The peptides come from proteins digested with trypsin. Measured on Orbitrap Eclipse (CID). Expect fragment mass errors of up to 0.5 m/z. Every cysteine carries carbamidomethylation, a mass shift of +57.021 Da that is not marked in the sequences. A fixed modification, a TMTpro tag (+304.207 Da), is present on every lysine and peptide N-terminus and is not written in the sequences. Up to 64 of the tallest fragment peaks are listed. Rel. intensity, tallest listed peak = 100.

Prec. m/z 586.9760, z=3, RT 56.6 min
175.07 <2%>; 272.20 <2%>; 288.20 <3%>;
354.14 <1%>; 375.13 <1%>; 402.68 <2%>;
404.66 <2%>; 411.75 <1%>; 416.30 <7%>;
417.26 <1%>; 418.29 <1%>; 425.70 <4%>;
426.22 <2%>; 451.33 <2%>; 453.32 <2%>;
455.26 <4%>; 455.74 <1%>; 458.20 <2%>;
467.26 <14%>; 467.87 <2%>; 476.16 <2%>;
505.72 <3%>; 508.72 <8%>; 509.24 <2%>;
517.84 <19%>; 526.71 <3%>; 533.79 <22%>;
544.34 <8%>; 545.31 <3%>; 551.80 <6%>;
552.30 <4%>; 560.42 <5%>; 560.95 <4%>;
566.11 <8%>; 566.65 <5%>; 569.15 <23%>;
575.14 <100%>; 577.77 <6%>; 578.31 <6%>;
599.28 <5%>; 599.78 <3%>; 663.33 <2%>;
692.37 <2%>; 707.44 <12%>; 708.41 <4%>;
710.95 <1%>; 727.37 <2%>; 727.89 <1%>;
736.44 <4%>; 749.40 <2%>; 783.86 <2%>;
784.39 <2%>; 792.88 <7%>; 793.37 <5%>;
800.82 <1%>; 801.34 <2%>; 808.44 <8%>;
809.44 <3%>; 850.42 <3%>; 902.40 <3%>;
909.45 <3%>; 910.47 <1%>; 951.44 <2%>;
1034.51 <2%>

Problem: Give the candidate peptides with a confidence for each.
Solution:
* LCGGGTTTYQQLR | very high, 99%

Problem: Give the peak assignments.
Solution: 288.20 y2+ +LR | 416.30 y3+ +Q | 544.34 y4+ +Q | 707.44 y5+ +Y | 808.44 y6+ +T | 909.45 y7+ +T | 455.26 y7++ | 505.72 y8++ +T | 578.31 b2+ +LC | 850.42 b6+ | 425.70 b6++ | 526.71 b8++ +TT | 736.44 b11++ +YQQ | 792.88 b12++ +L | 560.42 b2-H2O+ | 467.26 b7-H2O++ | 517.84 b8-H2O++ | 599.28 b9-H2O++ | 417.26 y3+ isotope | 545.31 y4+ isotope | 708.41 y5+ isotope | 809.44 y6+ isotope | 910.47 y7+ isotope